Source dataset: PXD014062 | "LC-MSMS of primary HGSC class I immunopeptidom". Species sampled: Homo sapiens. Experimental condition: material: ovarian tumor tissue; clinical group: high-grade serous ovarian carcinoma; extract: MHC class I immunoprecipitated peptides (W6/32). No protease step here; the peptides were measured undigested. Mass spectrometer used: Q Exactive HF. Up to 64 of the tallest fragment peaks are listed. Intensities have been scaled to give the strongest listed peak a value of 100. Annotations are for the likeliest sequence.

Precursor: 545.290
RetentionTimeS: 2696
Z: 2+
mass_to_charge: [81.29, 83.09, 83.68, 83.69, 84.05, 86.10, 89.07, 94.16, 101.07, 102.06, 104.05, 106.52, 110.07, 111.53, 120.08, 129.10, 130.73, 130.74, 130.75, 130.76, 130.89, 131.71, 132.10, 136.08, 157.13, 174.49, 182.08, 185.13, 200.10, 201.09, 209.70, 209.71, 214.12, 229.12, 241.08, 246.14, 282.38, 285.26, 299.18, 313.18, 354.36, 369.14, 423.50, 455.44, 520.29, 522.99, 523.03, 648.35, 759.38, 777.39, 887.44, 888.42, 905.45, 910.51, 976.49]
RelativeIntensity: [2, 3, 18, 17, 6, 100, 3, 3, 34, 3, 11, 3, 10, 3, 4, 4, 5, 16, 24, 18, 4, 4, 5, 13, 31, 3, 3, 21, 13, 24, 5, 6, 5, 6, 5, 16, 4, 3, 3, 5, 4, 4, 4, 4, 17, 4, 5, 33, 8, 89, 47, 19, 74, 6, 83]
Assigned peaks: 132.10: y(1) +L, 520.29: y(4) +TRM, 648.35: y(5) +Q, 777.39: y(6) +E, 905.45: y(7) +Q, 976.49: y(8) +A, 185.13: b(2) +IA, 313.18: b(3) +Q, 759.38: y(6)-H2O, 887.44: y(7)-H2O, 888.42: y(7)-NH3, 157.13: a(2), 200.10: int(AQ), 84.05: immonium E-H2O, 86.10: immonium L/I, 101.07: immonium Q, 102.06: immonium E, 104.05: immonium M
Putative IDs: {"IAQEQTRML": "very high, 99%"}
Modified residues: none
Calculated monoisotopic mass: 1088.5648 Da
Matched intensity: 69%
Cleavages seen: 6 of 8
Species: Homo sapiens
Neutral mass: 1088.565 Da